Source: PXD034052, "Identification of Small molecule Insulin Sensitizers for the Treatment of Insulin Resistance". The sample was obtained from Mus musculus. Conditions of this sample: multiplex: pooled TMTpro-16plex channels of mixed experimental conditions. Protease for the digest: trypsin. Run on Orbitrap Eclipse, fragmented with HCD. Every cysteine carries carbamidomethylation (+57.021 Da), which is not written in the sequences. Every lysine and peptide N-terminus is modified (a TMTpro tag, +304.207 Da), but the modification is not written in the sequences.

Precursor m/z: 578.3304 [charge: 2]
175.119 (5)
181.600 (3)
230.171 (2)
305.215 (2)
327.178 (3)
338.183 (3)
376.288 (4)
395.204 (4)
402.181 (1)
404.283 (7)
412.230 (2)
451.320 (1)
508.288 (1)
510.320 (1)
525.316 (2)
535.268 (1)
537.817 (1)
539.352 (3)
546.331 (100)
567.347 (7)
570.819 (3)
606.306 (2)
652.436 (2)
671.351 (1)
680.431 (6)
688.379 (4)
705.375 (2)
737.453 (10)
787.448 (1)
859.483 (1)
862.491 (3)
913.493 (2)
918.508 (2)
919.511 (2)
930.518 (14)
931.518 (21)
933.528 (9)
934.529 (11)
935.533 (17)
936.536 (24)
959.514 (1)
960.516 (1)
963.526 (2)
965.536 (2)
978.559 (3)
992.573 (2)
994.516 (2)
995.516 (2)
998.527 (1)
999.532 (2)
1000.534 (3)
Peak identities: 175.12 = y1, 404.28 = b1, 567.35 = b2, 680.43 = b3, 737.45 = b4, 402.18 = y3-NH3, 412.23 = y4-CH4SO, 525.32 = y5-CH4SO, 688.38 = y6-CH4SO, 963.53 = b6-H2O, 376.29 = a1, 539.35 = a2, 652.44 = a3, 546.33 = prec-CH4SO^2, 305.22 = whole tag
Plausible peptides: {"VYLGPM[+15.9949]R": "90%", "VYLGP[+15.9949]MR": "5%"}
The fragments leave the site open.
Modifications: oxidation on M6 | Chemical formula: C46[13C]7H87N11[15N]2O13S | Error: +1.7 ppm | Share of listed intensity explained: 50% | Cleavages seen: 5 of 6 | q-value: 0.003 | Protein: Inter-alpha-trypsin inhibitor heavy chain H4 (ITIH4, Q3T052) | Protein's organism: Bos taurus | Neutral mass: 1154.646 Da | Residues the ladder does not order: P5-M6